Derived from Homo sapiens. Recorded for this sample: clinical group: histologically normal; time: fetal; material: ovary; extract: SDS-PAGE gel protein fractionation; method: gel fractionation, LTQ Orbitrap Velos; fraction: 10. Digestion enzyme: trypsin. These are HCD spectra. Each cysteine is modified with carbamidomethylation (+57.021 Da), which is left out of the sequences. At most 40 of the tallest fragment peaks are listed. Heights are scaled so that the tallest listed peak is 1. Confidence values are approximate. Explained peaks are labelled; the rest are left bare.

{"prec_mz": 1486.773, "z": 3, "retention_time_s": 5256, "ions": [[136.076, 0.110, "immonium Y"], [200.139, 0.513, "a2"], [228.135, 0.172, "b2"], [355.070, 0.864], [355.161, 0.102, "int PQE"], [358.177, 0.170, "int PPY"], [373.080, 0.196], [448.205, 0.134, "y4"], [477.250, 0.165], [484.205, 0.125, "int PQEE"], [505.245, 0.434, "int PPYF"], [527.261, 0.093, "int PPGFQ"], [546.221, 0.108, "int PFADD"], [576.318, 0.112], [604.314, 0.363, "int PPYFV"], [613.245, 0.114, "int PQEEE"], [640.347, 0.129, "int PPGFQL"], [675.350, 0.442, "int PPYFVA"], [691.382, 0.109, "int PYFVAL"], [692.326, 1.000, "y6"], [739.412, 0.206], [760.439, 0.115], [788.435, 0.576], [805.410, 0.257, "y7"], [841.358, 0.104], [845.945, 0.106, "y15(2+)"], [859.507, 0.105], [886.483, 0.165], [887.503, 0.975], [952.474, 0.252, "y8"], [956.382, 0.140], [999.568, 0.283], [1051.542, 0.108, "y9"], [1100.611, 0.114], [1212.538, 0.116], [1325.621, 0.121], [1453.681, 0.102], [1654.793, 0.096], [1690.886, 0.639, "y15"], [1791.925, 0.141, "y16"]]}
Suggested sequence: NIPPYFVALVPQEEELDDQKIQVTPPGFQLVFLPFADDK as its M+1 isotope
Posterior probability: 0.60
Alternative assignments: none in contention